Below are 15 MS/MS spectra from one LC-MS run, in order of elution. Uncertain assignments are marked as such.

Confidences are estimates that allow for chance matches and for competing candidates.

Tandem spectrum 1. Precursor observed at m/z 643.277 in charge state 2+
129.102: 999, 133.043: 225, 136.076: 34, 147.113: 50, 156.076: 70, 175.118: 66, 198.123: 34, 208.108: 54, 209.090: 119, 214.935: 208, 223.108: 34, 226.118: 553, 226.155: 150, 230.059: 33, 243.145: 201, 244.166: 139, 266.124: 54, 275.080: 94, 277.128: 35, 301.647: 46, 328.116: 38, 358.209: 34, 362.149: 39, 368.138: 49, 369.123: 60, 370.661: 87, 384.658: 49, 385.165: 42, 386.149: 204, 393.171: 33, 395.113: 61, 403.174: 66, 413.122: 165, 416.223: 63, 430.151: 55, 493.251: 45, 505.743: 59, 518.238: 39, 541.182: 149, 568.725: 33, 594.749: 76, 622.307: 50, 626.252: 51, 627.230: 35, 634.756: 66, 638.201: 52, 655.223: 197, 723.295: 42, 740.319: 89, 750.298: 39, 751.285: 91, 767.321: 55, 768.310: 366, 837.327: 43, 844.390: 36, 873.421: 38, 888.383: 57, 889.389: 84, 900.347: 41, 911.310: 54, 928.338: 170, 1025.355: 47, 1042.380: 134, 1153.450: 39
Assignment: C[Carbamidomethyl]DHQNLC[Carbamidomethyl]NKP (confident, 99%)
PTMs: carbamidomethylation on C1 and carbamidomethylation on C7 | Share of listed intensity explained: 40% | Termini: one end was not made by the enzyme | Order not fixed by the main ion series: C1-D2, K9-P10
Fragment ions:
a1	133.043
y2-18	226.155
y2	244.166
b5^2+	328.116
y3	358.209
b6^2+	384.658
b3-18	395.113
int C[Carbamidomethyl]NK	403.174
b3	413.122
int HQNL	493.251
y8^2+	505.743
y4	518.238
b4	541.182
a5	627.230
parent-17^2+	634.756
b5-17	638.201
b5	655.223
b6-18	750.298
b6-17	751.285
b6	768.310
y7	873.421
a7	900.347
b7-17	911.310
b7	928.338
b8-17	1025.355
b8	1042.380
b9-17	1153.450

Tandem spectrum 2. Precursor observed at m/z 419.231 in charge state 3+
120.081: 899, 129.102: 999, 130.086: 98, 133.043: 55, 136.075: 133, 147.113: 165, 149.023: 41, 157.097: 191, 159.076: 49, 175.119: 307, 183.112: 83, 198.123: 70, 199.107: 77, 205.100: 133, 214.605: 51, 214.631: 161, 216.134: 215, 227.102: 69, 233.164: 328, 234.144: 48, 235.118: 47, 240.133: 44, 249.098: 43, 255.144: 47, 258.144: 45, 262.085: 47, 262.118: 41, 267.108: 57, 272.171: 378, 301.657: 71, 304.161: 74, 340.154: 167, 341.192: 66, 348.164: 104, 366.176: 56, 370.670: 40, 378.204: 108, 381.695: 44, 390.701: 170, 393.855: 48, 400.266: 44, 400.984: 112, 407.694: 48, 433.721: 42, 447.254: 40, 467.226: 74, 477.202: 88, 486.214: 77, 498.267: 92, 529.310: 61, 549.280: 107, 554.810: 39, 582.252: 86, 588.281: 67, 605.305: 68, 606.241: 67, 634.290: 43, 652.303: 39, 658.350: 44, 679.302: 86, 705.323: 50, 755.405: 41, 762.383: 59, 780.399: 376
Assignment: FISKPNEVH[Carbamidomethyl]K (leaning, 70%); alternatively anything else (doubtful, 30%)
Fragment ions:
imm F	120.081
y1-18	129.102
y1-17	130.086
y1	147.113
a2	233.164
y2	341.192
y6-18^2+	381.695
y6^2+	390.701
y8^2+	498.267
y9^2+	554.810
int PNEVH[Carbamidomethyl]	634.290
y6-18	762.383
y6	780.399

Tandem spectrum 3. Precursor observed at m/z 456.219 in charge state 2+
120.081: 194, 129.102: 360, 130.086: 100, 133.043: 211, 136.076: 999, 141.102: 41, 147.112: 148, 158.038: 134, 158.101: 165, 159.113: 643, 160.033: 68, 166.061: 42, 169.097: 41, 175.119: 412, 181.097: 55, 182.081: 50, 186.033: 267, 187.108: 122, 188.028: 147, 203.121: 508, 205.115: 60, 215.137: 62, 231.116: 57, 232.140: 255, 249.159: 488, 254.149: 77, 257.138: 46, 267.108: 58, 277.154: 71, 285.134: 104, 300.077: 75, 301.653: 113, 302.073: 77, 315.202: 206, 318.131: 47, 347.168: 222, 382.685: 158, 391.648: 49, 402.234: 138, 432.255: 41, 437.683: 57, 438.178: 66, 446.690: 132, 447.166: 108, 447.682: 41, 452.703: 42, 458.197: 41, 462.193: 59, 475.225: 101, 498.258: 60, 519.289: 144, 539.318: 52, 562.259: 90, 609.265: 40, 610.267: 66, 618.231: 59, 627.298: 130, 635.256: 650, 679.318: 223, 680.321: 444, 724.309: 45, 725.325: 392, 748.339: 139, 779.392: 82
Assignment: SVYC[Carbamidomethyl]SPAK (fairly confident, 85%); alternatively anything else (doubtful, 15%)
PTMs: carbamidomethylation on C4 | Share of listed intensity explained: 33% | Termini: one end was not made by the enzyme | Order not fixed by the main ion series: S1-V2, P6-A7
Fragment ions:
y1-18	129.102
y1-17	130.086
imm C(cam)	133.043
imm Y	136.076
y1	147.112
a2	159.113
b2-18	169.097
b2	187.108
y3	315.202
y4	402.234
y5	562.259
y6	725.325

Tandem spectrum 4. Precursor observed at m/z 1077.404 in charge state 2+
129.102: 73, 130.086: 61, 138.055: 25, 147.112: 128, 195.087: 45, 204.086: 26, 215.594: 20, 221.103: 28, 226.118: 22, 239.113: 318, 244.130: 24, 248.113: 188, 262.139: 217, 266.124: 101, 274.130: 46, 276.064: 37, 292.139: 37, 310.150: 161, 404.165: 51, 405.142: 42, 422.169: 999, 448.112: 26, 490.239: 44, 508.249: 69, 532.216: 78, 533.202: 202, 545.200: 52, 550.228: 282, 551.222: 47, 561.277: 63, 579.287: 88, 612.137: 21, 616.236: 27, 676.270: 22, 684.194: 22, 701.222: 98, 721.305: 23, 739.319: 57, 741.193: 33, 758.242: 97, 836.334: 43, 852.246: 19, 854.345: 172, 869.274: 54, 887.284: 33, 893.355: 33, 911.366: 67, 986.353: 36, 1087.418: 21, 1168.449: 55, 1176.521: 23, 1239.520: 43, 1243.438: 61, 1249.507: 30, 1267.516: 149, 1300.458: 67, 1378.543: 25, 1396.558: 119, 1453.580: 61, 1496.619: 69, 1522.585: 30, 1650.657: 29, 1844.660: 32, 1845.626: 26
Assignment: HTAPTAC[Carbamidomethyl]DGPC[Carbamidomethyl]VEGC[Trioxidation]QC[Carbamidomethyl]DK (fairly confident, 90%)
PTMs: carbamidomethylation on C7, carbamidomethylation on C11, trioxidation on C15 and carbamidomethylation on C17 | Share of listed intensity explained: 83% | Order not fixed by the main ion series: H1-T2, P4-T5, P10-C11
Fragment ions:
y1-18	129.102
y1-17	130.086
y1	147.112
b2-18	221.103
b2	239.113
y2-18	244.130
y2	262.139
int C[Carbamidomethyl]D	276.064
b3-18	292.139
b3	310.150
y3-17	405.142
y3	422.169
b5-18	490.239
b5	508.249
y4-18	532.216
y4-17	533.202
int PTAC[Carbamidomethyl]D	545.200
y4	550.228
b6-18	561.277
b6	579.287
y5-17	684.194
y5	701.222
b7-18	721.305
b7	739.319
y6	758.242
b8-18	836.334
b8	854.345
y7-18	869.274
y7	887.284
b9-18	893.355
b9	911.366
y8	986.353
b11	1168.449
a12	1239.520
y10	1243.438
b12-18	1249.507
b12	1267.516
y11	1300.458
b13-18	1378.543
b13	1396.558
b14	1453.580
y16	1844.660

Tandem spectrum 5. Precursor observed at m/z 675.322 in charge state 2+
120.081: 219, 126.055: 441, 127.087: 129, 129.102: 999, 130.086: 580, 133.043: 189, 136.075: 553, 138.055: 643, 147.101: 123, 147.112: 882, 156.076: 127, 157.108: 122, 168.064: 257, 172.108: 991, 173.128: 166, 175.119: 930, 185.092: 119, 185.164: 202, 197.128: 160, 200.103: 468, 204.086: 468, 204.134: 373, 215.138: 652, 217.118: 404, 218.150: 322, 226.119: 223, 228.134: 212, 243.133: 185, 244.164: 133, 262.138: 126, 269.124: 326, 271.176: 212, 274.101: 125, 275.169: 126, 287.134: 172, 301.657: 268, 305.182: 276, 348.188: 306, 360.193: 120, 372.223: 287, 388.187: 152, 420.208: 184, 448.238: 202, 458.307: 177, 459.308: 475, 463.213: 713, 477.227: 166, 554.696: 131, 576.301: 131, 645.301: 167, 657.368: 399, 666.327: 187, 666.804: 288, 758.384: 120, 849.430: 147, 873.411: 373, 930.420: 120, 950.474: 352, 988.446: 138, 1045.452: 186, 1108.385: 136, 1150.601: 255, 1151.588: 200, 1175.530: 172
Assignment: REEMVLDD[Carbamidomethyl]SAK (leaning, 65%); alternatively REEMVLD[Carbamidomethyl]DSAK (doubtful, 5%); alternatively anything else (doubtful, 30%)
Localization is not certain.
Fragment ions for the first candidate:
y1-18	129.102
y1-17	130.086
y1	147.112
y2	218.150
b2-17	269.124
y3	305.182
y4	477.227
b5	645.301
parent-17^2+	666.804
b6	758.384
b7	873.411
b8	1045.452
y10-18	1175.530

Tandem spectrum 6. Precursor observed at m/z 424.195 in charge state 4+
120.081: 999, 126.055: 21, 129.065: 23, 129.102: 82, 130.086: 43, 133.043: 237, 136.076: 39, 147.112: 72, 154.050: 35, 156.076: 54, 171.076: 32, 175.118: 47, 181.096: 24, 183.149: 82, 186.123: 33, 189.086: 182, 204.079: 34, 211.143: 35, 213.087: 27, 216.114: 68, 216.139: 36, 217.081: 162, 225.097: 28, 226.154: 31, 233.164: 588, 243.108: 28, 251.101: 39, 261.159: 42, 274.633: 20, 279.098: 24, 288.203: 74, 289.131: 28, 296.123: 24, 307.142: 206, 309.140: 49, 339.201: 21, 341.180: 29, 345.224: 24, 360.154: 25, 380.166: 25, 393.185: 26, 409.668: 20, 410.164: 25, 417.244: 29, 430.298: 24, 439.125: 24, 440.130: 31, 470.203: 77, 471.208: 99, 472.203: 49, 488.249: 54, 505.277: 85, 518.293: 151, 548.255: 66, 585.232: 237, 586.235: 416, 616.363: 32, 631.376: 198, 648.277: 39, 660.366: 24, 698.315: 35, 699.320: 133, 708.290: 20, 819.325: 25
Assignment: KPDFC[Carbamidomethyl]PLQC[Carbamidomethyl]PAHSH (confident, 98%)
PTMs: carbamidomethylation on C5 and carbamidomethylation on C9 | Share of listed intensity explained: 32% | Termini: one end was not made by the enzyme | Order not fixed by the main ion series: K1-P2, P6-Q8, P10-A11
Fragment ions:
imm F	120.081
imm C(cam)	133.043
y1	156.076
y2-18	225.097
b2	226.154
y2	243.108
y5^2+	274.633
int PLQ	339.201
b3	341.180
int PDF	360.154
y3	380.166
int PAHS	393.185
y7-18^2+	409.668
y7-17^2+	410.164
b4	488.249
y5	548.255
b5	648.277
y6	708.290
y7-17	819.325

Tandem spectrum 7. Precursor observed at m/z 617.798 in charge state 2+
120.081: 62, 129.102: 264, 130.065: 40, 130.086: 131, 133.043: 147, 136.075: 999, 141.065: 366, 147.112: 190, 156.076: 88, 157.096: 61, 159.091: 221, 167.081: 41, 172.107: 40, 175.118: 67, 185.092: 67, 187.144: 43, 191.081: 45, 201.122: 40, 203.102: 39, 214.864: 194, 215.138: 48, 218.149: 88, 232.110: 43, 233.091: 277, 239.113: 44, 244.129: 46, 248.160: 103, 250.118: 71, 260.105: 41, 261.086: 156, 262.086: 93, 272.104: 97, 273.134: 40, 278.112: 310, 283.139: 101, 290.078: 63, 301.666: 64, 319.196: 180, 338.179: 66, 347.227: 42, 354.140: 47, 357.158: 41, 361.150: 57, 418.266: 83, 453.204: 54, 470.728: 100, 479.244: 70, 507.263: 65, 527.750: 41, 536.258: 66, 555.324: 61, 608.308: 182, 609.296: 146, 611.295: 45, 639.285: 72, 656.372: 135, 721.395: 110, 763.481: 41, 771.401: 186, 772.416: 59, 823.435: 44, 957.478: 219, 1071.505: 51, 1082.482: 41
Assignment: YNWDTHVTAK (confident, 99%)
PTMs: none | Share of listed intensity explained: 55% | Termini: one end was not made by the enzyme | Order not fixed by the main ion series: none
Fragment ions:
y1-18	129.102
y1-17	130.086
imm Y	136.075
y1	147.112
imm W	159.091
y2-17	201.122
y2	218.149
int TH	239.113
a2	250.118
b2-18	260.105
b2-17	261.086
b2	278.112
y3	319.196
int THV	338.179
int DTH	354.140
y4	418.266
int DTHV	453.204
y8-17^2+	470.728
y8^2+	479.244
y9-17^2+	527.750
y9^2+	536.258
y5	555.324
y6	656.372
y7	771.401
y8	957.478
y9	1071.505

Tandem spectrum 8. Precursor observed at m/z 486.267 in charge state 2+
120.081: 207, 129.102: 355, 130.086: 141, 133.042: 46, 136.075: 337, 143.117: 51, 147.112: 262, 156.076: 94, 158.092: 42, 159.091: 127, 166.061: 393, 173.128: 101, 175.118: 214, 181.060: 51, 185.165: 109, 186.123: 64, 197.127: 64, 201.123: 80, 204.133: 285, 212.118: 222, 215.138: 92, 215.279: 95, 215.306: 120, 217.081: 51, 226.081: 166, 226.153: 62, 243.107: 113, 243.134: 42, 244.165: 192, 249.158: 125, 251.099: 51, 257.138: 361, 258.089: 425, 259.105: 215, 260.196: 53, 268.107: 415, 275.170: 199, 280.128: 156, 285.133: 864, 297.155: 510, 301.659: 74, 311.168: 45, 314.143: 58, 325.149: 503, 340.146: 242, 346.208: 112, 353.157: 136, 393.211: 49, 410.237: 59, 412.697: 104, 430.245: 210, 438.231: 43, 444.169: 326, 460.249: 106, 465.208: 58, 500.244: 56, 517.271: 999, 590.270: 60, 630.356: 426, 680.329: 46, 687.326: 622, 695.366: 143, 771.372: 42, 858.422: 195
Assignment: QNVLGNAAGK (confident, 99%)
PTMs: none | Share of listed intensity explained: 32% | Termini: one end was not made by the enzyme | Order not fixed by the main ion series: Q1-N2
Fragment ions:
y1-18	129.102
y1-17	130.086
y1	147.112
y2-18	186.123
y2	204.133
b2-17	226.081
b2	243.107
y3	275.170
int GNAA	314.143
b3-17	325.149
y4	346.208
b4-17	438.231
y5	460.249
y6-17	500.244
y6	517.271
y7	630.356
b7-17	680.329

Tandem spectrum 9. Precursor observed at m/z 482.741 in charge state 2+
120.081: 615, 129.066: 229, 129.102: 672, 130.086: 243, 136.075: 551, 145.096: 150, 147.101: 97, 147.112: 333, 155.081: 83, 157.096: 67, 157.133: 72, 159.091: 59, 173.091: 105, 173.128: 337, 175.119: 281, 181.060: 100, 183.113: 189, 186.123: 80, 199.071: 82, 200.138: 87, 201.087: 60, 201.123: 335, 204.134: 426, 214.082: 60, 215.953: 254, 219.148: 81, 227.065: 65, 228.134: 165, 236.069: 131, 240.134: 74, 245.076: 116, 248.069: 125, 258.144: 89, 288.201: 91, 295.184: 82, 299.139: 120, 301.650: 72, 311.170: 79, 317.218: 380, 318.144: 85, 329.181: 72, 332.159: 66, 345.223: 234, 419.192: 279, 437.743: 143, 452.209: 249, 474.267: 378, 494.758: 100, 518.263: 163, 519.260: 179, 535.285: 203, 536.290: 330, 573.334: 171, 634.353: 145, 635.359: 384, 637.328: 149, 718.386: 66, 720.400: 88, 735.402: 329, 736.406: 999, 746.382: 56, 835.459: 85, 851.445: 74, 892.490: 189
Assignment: EDFVEGLR (fairly confident, 90%)
PTMs: none | Share of listed intensity explained: 16% | Termini: one end was not made by the enzyme | Order not fixed by the main ion series: E1-D2
Fragment ions:
imm F	120.081
y1	175.119
b2-18	227.065
b2	245.076
y2	288.201
y3	345.223
y4	474.267
y5	573.334
y6	720.400

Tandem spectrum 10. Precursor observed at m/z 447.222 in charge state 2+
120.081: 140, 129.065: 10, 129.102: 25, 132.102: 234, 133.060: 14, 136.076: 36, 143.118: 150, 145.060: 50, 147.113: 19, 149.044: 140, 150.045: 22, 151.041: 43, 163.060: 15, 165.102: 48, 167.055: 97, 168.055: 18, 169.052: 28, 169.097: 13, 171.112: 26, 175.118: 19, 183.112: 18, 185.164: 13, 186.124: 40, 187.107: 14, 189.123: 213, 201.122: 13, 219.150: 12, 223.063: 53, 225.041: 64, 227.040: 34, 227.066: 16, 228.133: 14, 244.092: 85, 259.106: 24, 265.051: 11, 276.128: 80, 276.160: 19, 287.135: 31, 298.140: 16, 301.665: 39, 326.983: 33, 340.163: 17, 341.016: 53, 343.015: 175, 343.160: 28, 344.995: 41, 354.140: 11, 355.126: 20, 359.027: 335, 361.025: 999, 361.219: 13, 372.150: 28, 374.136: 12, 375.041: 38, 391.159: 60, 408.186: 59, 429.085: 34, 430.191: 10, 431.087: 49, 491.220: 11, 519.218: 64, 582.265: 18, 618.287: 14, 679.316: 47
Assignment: FQDQVSGL (confident, 98%)
PTMs: none | Share of listed intensity explained: 19% | Termini: one end was not made by the enzyme | Order not fixed by the main ion series: F1-D3
Fragment ions:
imm F	120.081
y1	132.102
y2-18	171.112
y2	189.123
b2-17	259.106
b3-17	374.136
b3	391.159
a4	491.220
b4	519.218
b5	618.287

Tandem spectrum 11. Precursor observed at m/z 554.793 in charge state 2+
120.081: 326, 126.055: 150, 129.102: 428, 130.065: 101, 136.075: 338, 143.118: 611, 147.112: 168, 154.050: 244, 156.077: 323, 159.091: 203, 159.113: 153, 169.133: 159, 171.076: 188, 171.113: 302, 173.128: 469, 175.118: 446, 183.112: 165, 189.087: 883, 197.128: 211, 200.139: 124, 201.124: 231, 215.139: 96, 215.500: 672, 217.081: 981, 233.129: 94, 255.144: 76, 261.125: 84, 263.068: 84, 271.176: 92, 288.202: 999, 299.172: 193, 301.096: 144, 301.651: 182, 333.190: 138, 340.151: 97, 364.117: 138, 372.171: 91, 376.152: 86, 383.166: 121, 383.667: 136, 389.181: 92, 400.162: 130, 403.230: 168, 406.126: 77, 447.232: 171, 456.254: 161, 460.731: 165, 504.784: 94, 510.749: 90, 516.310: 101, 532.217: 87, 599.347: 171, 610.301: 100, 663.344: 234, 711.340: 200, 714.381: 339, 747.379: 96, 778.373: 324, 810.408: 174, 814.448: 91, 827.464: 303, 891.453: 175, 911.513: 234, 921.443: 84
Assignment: GLQVTYNWK (confident, 98%)
PTMs: none | Share of listed intensity explained: 23% | Termini: one end was not made by the enzyme | Order not fixed by the main ion series: G1-L2
Fragment ions:
y1-18	129.102
imm Y	136.075
a2	143.118
y1	147.112
imm W	159.091
b2	171.113
a3	271.176
b3	299.172
y2	333.190
y3	447.232
y7-18^2+	460.731
y4	610.301
y5	711.340
y6	810.408
y7-17	921.443

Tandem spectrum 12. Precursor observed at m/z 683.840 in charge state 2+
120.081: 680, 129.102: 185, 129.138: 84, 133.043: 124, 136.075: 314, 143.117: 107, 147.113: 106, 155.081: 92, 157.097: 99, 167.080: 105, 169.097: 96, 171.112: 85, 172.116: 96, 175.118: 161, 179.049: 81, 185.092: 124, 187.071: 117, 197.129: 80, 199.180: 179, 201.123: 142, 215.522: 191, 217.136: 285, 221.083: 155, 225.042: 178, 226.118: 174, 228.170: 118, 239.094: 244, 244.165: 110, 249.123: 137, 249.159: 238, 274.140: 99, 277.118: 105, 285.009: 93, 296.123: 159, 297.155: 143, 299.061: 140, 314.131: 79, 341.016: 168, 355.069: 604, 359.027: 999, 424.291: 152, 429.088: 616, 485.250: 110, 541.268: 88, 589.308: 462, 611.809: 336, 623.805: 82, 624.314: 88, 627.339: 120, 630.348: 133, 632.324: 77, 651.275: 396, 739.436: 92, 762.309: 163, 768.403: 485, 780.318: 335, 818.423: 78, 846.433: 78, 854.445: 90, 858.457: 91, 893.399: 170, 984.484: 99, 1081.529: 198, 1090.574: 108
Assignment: VGEPSEPSVFYR (leaning, 75%); alternatively anything else (doubtful, 25%)
Fragment ions:
imm F	120.081
a2	129.102
imm Y	136.075
b2	157.097
y1	175.118
y3	485.250
y9^2+	541.268
y6	768.403
y8	984.484
y9	1081.529

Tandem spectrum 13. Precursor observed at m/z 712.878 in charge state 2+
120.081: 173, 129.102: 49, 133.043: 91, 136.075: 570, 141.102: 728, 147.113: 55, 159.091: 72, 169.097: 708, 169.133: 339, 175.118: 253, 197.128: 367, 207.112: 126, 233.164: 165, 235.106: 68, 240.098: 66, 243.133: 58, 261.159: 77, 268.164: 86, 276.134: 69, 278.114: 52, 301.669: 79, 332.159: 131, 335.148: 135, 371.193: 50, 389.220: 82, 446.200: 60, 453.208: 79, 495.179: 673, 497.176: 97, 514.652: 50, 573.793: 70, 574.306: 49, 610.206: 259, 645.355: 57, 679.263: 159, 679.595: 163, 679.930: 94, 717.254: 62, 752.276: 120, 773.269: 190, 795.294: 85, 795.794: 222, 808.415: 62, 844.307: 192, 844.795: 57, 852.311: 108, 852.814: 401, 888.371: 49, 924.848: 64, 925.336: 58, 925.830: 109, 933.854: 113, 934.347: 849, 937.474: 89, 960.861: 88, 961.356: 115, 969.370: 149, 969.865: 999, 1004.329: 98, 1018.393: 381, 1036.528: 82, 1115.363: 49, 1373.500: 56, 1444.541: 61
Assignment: LFQVEYAQEAVK (leaning, 70%); alternatively anything else (doubtful, 30%)
Fragment ions:
imm F	120.081
y1-18	129.102
imm Y	136.075
y1	147.113
a2	233.164
b2	261.159
b3	389.220
y10-18^2+	573.793
y6	645.355
y7	808.415
y9	1036.528

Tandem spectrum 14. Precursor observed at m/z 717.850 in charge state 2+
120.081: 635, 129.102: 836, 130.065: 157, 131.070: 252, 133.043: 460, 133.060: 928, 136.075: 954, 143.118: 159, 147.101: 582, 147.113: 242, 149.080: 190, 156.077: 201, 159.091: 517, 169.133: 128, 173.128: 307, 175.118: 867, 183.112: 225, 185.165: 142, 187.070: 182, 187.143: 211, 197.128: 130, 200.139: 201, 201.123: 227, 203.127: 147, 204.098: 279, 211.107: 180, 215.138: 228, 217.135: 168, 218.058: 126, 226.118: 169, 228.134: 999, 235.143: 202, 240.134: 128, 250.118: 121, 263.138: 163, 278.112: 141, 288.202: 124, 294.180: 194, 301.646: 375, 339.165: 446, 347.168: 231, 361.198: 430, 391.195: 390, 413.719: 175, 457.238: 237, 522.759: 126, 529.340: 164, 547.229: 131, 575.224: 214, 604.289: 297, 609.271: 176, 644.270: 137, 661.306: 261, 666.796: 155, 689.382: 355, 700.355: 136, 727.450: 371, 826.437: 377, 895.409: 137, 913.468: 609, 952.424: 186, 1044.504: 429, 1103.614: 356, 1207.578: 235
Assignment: LNYMSHC[Carbamidomethyl]IQIR (confident, 99%)
PTMs: carbamidomethylation on C7 | Share of listed intensity explained: 40% | Termini: one end was not made by the enzyme | Order not fixed by the main ion series: I8-Q9
Fragment ions:
imm C(cam)	133.043
imm Y	136.075
y1	175.118
a2	200.139
b2-17	211.107
b2	228.134
y2	288.202
b3	391.195
y6^2+	413.719
y7^2+	457.238
y8^2+	522.759
y4	529.340
y9^2+	604.289
b5	609.271
y10^2+	661.306
y5	689.382
y6	826.437
y7	913.468
y8	1044.504
y9	1207.578

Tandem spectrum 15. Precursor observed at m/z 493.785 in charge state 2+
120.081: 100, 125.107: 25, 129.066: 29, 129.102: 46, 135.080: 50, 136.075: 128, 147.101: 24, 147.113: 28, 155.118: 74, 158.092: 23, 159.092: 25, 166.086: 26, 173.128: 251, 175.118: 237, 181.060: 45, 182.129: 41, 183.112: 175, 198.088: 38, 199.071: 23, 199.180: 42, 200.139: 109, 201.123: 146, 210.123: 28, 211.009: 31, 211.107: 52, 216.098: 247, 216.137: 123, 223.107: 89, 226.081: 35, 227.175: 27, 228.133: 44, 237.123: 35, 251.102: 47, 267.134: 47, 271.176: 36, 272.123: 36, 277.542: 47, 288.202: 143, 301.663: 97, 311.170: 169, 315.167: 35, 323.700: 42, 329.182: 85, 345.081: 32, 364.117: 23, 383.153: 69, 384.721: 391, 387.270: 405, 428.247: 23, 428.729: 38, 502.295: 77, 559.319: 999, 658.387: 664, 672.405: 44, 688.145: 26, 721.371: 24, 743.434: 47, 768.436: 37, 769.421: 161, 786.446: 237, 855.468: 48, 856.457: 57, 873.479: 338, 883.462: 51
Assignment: LSQVGDVLR (confident, 99%)
PTMs: none | Share of listed intensity explained: 75% | Termini: one end was not made by the enzyme | Order not fixed by the main ion series: none
Fragment ions:
y1-17	158.092
a2	173.128
y1	175.118
b2-18	183.112
int SQ-18	198.088
int QV-28	200.139
b2	201.123
int SQ	216.098
int QV	228.133
y2-17	271.176
int VGD	272.123
y2	288.202
b3-18	311.170
int SQV	315.167
b3	329.182
y7-18^2+	384.721
y3	387.270
b4	428.247
y8-17^2+	428.729
y4	502.295
y5	559.319
y6	658.387
y7-18	768.436
y7-17	769.421
y7	786.446
y8-18	855.468
y8-17	856.457
y8	873.479

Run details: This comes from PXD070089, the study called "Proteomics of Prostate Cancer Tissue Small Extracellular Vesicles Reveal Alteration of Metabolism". Source organism: Mus musculus. Conditions of this sample: material: prostate tissue small extracellular vesicles; extract: ultracentrifugation with iodixanol density cushion. The peptides result from digestion with trypsin. Mass spectrometer Q Exactive HF, fragmentation HCD.